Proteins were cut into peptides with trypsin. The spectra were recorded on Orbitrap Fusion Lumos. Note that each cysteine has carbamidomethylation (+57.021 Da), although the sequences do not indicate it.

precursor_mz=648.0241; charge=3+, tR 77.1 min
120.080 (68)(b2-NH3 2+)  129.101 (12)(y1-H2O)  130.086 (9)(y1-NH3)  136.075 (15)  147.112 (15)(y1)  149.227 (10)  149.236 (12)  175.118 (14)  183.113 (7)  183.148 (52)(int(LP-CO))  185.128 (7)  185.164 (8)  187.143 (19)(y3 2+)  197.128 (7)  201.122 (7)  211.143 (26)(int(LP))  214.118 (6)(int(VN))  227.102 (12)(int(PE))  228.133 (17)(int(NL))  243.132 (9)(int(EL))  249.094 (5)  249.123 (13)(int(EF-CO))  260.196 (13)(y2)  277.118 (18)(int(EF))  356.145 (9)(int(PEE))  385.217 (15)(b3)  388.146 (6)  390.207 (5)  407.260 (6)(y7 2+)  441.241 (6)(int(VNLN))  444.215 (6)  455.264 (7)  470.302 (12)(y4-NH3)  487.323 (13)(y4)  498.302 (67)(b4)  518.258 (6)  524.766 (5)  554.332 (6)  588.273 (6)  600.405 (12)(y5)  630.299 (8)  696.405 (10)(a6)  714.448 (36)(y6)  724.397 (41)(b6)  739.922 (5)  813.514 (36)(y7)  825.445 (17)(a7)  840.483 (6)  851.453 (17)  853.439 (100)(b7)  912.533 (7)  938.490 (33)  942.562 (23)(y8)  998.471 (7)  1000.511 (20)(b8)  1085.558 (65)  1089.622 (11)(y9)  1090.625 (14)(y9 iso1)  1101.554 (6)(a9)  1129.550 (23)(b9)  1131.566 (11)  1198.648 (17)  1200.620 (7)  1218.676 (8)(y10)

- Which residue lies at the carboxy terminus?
  Lysine, symbol K.

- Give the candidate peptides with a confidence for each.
  RVELPEEFEVNLNLLK
P(correct): 99%

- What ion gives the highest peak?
  The m/z 853.439 peak is b7, meaning the first 7 residues (RVELPEE), charge 1+.

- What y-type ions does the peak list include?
  y1, y2, y3, y4, y5, y6, y7, y8, y9 and y10.

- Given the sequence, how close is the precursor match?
  Theory gives m/z 648.0263; the error is then -3.4 ppm.

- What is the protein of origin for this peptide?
  DEAD/DEAH box helicase family protein (H0S71_03675, A0A8T3W6U1), residues 210 to 225 (shared; other genes: 3).